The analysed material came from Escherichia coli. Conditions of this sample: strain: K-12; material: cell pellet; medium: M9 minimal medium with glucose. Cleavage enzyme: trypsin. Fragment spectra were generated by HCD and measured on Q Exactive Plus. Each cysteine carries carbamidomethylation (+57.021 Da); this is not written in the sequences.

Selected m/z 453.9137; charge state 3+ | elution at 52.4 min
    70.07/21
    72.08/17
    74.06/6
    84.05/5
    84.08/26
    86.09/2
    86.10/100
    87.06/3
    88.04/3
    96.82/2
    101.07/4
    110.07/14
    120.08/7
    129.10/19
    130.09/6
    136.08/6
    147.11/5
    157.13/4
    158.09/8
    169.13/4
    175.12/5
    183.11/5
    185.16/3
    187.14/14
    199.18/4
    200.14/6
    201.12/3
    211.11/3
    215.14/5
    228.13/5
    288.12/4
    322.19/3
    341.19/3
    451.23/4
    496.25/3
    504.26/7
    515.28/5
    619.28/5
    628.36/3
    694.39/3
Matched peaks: 147.11 [y1], 74.06 [y1^2+], 341.19 [y3], 504.26 [y4], 619.28 [y5], 515.28 [b5], 628.36 [b6], 129.10 [y1-18], 130.09 [y1-17], 183.11 [internal VT-18], 201.12 [internal VT], 288.12 [internal TDA], 72.08 [immonium V], 84.08 [immonium K-17], 86.10 [immonium L/I], 88.04 [immonium D], 110.07 [immonium H], 136.08 [immonium Y]
Candidate sequences:
#1 KVTDALLDYGHK [near certain]
Modified residues: none | Theoretical neutral mass: 1358.7194 Da | Error: -0.1 ppm | Matched intensity: 67% | From protein: HTH-type transcriptional regulator ArgP (argP, P0A8S3) | Protein positions: 281-292 | Taxon: Escherichia coli | Measured neutral mass: 1358.719 Da | Residues the ladder does not order: K1-A5, G10-H11